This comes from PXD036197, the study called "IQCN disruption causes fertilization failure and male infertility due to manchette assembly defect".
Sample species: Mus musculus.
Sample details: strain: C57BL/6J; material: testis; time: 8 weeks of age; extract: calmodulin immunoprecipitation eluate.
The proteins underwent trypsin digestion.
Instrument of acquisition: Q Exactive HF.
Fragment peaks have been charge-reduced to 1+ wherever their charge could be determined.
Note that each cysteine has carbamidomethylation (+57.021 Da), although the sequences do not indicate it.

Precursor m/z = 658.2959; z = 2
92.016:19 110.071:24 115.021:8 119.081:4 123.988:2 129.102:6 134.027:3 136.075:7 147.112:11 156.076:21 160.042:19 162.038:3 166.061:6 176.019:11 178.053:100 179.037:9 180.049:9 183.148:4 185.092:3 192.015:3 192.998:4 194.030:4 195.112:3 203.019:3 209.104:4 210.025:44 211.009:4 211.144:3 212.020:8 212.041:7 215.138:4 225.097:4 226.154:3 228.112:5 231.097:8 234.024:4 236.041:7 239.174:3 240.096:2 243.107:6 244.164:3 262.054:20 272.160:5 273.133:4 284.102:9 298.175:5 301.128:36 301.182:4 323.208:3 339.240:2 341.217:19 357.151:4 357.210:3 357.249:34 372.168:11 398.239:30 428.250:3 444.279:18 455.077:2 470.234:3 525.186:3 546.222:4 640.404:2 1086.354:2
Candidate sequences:
- YHACGGSLLNSH	secure
Formula: C55H82N18O18S; Explained intensity: 19%; Bonds covered: 6 of 11; Protein: Acrosin (Acr, P23578); Residues: 71-82; Species: Mus musculus; Precursor neutral mass: 1314.577 Da
Fragment matches: {"immonium H": 110.071, "immonium Y": 136.075, "y(1)": 156.076, "y(2)-H2O": 225.097, "y(2)": 243.107, "a(2)": 273.133, "b(2)": 301.128, "y(3)": 357.151, "b(3)": 372.168, "y(4)": 470.234}